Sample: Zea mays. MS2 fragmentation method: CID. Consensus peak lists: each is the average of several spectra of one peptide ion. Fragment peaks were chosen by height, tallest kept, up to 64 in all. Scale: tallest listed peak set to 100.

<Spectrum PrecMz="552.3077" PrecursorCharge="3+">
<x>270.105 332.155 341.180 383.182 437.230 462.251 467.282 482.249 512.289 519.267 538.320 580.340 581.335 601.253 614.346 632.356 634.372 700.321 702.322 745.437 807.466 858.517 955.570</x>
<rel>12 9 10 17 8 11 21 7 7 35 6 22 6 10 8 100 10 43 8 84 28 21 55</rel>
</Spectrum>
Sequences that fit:
1. SMLGPDVPLIIGDVTK, secure
Elemental formula: C74H127N17O23S
Theoretical neutral mass: 1653.9011 Da
Intensity explained: 75%
Order taken from the database: S1-L3, G4-D6, D13-K16
Assignments: 462.251 is y4 | 519.267 is y5 | 632.356 is y6 | 745.437 is y7 | 858.517 is y8 | 955.570 is y9 | 332.155 is b3 | 601.253 is b6 | 700.321 is b7 | 614.346 is y6-H2O | 270.105 is int GPD | 383.182 is int LGPD